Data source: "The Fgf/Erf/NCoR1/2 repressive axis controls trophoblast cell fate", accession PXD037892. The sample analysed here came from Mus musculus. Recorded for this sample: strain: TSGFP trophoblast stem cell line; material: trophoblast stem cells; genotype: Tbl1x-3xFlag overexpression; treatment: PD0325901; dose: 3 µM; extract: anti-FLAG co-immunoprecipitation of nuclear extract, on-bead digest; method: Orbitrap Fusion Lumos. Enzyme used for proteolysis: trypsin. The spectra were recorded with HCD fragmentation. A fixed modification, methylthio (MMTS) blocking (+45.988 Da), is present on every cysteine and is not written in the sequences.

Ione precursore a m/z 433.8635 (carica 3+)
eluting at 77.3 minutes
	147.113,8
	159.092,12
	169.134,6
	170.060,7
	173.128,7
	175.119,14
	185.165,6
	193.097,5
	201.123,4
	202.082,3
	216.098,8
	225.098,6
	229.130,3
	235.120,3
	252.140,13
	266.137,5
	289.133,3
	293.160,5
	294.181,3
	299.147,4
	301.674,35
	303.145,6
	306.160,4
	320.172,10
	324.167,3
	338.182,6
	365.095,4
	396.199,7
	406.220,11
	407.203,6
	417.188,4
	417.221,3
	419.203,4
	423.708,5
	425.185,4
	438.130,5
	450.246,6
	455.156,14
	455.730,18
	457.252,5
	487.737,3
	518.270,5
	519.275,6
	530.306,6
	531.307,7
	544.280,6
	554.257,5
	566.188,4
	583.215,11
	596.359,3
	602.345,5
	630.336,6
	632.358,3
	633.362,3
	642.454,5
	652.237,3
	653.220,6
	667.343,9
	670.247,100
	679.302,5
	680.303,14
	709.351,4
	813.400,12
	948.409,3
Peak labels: {"175.119": "y1", "266.137": "b4++", "289.133": "y2-NH3", "303.145": "b2-NH3", "306.160": "y2", "320.172": "b2", "365.095": "internal-SQC", "406.220": "a3", "417.188": "b3-NH3", "438.130": "y3-NH3", "455.156": "y3", "566.188": "y4-NH3", "583.215": "y4", "602.345": "a5", "630.336": "b5", "652.237": "y5-H2O", "653.220": "y5-NH3", "670.247": "y5"}
Peptide call: YRNPVSQCMR, 99%
Modified residues: only the fixed ones | Calculated mass: 1298.5682 Da | Error: +0.3 ppm | Matched intensity: 41% | Cleavages seen: 7 of 9 | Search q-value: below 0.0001 | Protein: TAR DNA-binding protein 43 (Tardbp, Q921F2) | Residues: 43-52 | Observed mass: 1298.569 Da | Residues whose order the peaks leave open: Y1-R2, N3-P4